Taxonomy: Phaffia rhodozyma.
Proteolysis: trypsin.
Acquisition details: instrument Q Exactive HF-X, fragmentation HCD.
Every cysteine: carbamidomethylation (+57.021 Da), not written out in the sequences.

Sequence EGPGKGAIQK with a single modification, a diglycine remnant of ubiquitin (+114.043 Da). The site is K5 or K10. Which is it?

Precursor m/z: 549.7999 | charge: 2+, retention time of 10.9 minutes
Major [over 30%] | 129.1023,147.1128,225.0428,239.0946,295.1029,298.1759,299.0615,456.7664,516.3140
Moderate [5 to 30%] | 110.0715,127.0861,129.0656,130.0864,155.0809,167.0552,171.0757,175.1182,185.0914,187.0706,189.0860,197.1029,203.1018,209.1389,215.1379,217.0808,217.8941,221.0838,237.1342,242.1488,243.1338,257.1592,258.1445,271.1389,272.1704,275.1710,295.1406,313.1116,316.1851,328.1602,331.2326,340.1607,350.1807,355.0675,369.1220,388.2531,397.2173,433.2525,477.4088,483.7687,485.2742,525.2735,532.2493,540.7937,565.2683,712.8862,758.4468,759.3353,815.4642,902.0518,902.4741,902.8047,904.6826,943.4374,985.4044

With the modification on K5 there is a fit to y1 at 147.1128, y2 at 275.1710 and y5 at 516.3140; with it on K10 there is not. K5 is the site: EGPGK(gg)GAIQK.

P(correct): 99%
Peak identities: y1 at 147.1128; y2 at 275.1710; y3 at 388.2531; y5 at 516.3140; y6 at 758.4468; y7 at 815.4642; y8^2 at 456.7664; y9^2 at 485.2742; b2 at 187.0706; y1-H2O at 129.1023; y1-NH3 at 130.0864; y2-H2O at 257.1592; y2-NH3 at 258.1445; b5-H2O at 565.2683; precursor-H2O^2 at 540.7937; int. GAI at 242.1488; int. PGK(gg) at 397.2173; int. PGK(gg)GA at 525.2735